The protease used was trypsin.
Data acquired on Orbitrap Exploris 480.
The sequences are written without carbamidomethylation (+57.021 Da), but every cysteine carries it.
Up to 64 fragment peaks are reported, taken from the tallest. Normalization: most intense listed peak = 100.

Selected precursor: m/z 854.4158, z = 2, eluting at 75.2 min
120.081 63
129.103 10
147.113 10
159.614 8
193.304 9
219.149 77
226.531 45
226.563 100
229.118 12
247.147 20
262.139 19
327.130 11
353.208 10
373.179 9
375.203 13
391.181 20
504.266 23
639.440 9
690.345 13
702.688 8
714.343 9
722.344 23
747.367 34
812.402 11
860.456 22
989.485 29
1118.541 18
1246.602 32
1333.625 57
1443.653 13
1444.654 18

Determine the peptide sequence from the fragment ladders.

The precursor m/z of 854.4158 at charge 2+ translates to a neutral mass of 1706.817 Da.

y ladder from the C-terminus, baseline water + proton = 19.018:
y1 147.113: +128.095 = K
y2 262.139: +115.026 = D
y3 391.181: +129.042 = E
y4 504.266: +113.085 = L/I
y5 690.345: +186.079 = W
y6 747.367: +57.022 = G
y7 860.456: +113.089 = L/I
y8 989.485: +129.029 = E
y9 1118.541: +129.056 = E
y 1246.602: +128.061 = a gap consistent with Q, or A + G
y 1333.625: +87.023 = S
From the final y ion to the full peptide (MH+): 374.20 = an unresolved gap

b-ion ladder, read starting at the N-terminus, from a single proton (1.007):
b2 247.147: +246.140 = a gap consistent with F + V
b3 375.203: +128.056 = Q

That gives [246.140 Da]QS[128.061 Da]EELGWLEDK; these steps do not settle the rest. L is written for L/I.

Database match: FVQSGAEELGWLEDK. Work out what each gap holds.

246.140 = FV (calculated 246.137)
128.061 = GA (calculated 128.059)
Whole peptide: calculated 1706.815 Da, measured 1706.817.

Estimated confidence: very high, 99%
Annotated peaks: a2 219.15, Imm-F 120.08, y12 1333.63, y6 747.37, y11 1246.60, y8 989.49, y13-H2O²⁺ 722.34, y4 504.27, y7 860.46, y3 391.18, b2 247.15, y2 262.14, y9 1118.54, y13-NH3 1444.65, y5 690.35, b3 375.20, y1 147.11, y1-H2O 129.10